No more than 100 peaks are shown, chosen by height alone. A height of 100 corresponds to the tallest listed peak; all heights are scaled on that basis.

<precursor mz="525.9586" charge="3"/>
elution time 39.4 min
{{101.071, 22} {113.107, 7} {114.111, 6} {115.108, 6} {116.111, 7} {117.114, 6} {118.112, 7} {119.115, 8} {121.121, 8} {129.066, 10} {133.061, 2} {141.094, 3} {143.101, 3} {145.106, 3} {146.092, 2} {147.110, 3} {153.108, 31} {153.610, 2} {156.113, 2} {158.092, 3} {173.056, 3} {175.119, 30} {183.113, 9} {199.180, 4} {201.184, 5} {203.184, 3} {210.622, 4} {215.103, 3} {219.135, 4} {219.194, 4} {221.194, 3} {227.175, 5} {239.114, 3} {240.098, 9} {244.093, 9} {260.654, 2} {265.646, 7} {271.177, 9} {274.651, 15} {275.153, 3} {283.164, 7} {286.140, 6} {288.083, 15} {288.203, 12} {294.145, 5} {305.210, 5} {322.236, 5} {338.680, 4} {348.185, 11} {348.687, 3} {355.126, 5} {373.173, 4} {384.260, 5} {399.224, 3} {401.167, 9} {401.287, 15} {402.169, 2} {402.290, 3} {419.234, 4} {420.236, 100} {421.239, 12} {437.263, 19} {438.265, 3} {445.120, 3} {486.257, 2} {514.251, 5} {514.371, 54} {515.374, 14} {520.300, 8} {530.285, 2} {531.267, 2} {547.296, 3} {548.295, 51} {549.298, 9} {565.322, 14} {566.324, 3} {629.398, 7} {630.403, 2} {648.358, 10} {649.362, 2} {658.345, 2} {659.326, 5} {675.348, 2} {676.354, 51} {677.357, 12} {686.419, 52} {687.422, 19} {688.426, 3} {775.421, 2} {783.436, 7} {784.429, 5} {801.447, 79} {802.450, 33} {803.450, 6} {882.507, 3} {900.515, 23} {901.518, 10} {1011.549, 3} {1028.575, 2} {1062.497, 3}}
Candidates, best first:
1. (+304.21)-DQQVDGDLLLR (0.99)
PTMs: an iTRAQ 8-plex tag on the N-terminus | Precursor mass error: -2.0 ppm | Explained intensity: 76% | Precursor neutral mass: 1574.854 Da | Order not shown by the fragments: none
Assignments: imm. Q 101.07, tag reporter 113.11, tag reporter 114.11, tag reporter 115.11, tag reporter 116.11, tag reporter 117.11, tag reporter 118.11, tag reporter 119.12, tag reporter 121.12, y1-NH3 158.09, internal-DG 173.06, y1 175.12, internal-LL-CO 199.18, internal-VD 215.10, internal-LL 227.18, y2-NH3 271.18, internal-GDL 286.14, internal-DGD 288.08, y2 288.20, cleaved tag 305.21, y3-NH3 384.26, internal-GDLL 399.22, internal-DGDL 401.17, y3 401.29, internal-DGDL isotope 402.17, y3 isotope 402.29, b1 420.24, b1 isotope 421.24, y4 514.37, y4 isotope 515.37, b2-H2O 530.29, b2-NH3 531.27, b2 548.30, b2 isotope 549.30, y5 629.40, y5 isotope 630.40, a3 648.36, a3 isotope 649.36, b3-H2O 658.35, b3-NH3 659.33, b3 676.35, b3 isotope 677.36, y6 686.42, y6 isotope 687.42, y6 2nd isotope 688.43, b4 775.42, y7-H2O 783.44, y7-H2O isotope 784.43, y7 801.45, y7 isotope 802.45, y7 2nd isotope 803.45, y8-H2O 882.51, y8 900.52, y8 isotope 901.52, y9-NH3 1011.55, y9 1028.58, b7 1062.50

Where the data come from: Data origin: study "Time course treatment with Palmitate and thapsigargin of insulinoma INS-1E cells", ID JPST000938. Organism of origin: Rattus rattus. Sample details: material: INS-1E insulinoma cells; strain: INS-1E. Digestion of the proteins employed trypsin. Note that the data were acquired on LTQ Orbitrap Velos with HCD fragmentation.